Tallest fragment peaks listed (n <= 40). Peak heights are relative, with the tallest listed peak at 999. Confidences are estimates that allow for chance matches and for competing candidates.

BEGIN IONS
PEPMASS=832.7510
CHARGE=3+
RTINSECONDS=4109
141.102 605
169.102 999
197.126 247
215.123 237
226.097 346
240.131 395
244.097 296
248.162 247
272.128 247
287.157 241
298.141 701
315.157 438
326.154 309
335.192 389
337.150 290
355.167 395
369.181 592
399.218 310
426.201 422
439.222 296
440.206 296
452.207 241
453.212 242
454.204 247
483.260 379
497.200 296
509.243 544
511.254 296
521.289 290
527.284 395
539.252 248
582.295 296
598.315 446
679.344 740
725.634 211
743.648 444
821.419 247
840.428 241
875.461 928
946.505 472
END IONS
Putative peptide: QDVLAAANGEAAPAEAAAPVSAWSTK
Probability: 90%
PTMs: none
Theoretical neutral mass: 2495.2292 Da
Cleavages seen: 9 of 25
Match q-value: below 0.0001
Protein: Dihydrolipoyllysine-residue acetyltransferase component of pyruvate dehydrogenase complex (aceF, Q8NNJ2)
Ions assigned: 244.097 -> b2+ | 248.162 -> y2+ | 298.141 -> internal PAE | 335.192 -> y3+ | 369.181 -> internal EAAP | 439.222 -> b4-NH3+ | 511.254 -> internal PAEAAA | 527.284 -> b5+ | 598.315 -> b6+ | 679.344 -> y6+ | 840.428 -> b9+ | 875.461 -> y8+ | 946.505 -> y9+

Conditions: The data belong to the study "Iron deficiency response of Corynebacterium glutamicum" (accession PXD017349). The sample originates from Corynebacterium glutamicum ATCC 13032. Proteins were subjected to digestion with trypsin. The peptides were measured on TripleTOF 6600.